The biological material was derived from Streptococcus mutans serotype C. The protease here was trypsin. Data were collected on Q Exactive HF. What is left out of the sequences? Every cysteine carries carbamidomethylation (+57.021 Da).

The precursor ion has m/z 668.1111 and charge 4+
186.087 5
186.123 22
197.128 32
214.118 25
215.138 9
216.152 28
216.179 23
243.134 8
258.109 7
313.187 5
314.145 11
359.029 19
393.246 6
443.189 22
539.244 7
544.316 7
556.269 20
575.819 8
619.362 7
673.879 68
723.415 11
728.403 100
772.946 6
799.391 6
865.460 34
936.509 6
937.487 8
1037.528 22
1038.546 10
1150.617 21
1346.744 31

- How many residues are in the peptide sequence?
  24 residues long.

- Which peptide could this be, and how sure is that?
  #1 NAQEILENVNVVPVLTAHPTQVQR (prob. 90%)

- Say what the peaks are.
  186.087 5 b_2
186.123 22 internal NV-CO
197.128 32 internal VP
214.118 25 internal NV
215.138 9 internal LT
216.152 28 unassigned
216.179 23 unassigned
243.134 8 internal EI
258.109 7 internal QE
313.187 5 internal VNV
314.145 11 b_3
359.029 19 unassigned
393.246 6 unassigned
443.189 22 b_4
539.244 7 b_5-NH3
544.316 7 unassigned
556.269 20 b_5
575.819 8 y_10(2+)
619.362 7 unassigned
673.879 68 y_12(2+)
723.415 11 y_13(2+)
728.403 100 y_6
772.946 6 y_14(2+)
799.391 6 unassigned
865.460 34 y_7
936.509 6 y_8
937.487 8 unassigned
1037.528 22 y_9
1038.546 10 unassigned
1150.617 21 y_10
1346.744 31 y_12

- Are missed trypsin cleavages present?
  It has none.